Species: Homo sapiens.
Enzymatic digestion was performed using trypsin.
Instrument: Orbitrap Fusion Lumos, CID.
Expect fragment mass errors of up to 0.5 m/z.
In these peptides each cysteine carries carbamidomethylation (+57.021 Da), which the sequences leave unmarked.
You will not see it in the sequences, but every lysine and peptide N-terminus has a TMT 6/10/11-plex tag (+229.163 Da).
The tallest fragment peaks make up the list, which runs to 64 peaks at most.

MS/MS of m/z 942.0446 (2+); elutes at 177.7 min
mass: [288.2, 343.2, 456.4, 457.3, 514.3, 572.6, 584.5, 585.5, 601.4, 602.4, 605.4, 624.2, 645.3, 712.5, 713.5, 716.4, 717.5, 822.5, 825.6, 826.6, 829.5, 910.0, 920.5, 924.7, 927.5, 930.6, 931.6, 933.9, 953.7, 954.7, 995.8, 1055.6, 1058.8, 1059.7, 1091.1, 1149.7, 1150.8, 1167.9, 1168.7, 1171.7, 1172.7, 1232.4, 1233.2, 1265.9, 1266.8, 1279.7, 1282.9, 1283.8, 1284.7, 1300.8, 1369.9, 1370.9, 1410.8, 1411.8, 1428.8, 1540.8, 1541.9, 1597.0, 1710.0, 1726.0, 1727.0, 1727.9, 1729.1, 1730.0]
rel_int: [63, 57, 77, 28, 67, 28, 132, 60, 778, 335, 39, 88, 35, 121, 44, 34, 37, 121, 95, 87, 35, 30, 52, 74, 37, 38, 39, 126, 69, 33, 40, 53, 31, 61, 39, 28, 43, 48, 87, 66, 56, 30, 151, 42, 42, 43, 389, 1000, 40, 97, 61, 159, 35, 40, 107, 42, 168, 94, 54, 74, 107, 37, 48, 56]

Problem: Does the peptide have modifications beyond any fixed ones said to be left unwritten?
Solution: None.

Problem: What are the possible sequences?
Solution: LLQQLQTLDSPELR
Confidence: 99%

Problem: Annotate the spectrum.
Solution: 601.4 -> y5 | 1282.9 -> b9 | 602.4 -> y5 iso1 | 584.5 -> b3 | 933.9 -> precursor-NH3^2+ | 712.5 -> b4 | 825.6 -> b5 | 456.4 -> b2 | 953.7 -> b6 | 514.3 -> y4 | 1171.7 -> y10 | 288.2 -> y2 | 1369.9 -> b10 | 585.5 -> b3 iso1 | 343.2 -> b1 | 1172.7 -> y10 iso1 | 1167.9 -> b8 | 713.5 -> b4 iso1 | 1150.8 -> b8-NH3 | 1265.9 -> b9-NH3 | 1540.8 -> y13 | 930.6 -> y8 | 829.5 -> y7 | 1410.8 -> y12-NH3 | 716.4 -> y6 | 954.7 -> b6 iso1 | 1058.8 -> y9 | 1149.7 -> b8-H2O | 457.3 -> b2 iso1

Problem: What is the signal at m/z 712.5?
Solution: Ion b4 is the peak at m/z 712.5: the first 4 residues (LLQQ), charge 1+.

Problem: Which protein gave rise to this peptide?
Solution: Tuberin (TSC2, P49815), residues 368 to 381.

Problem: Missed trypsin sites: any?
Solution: The peptide contains none.

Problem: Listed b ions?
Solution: b1, b2, b3, b4, b5, b6, b8, b9 and b10.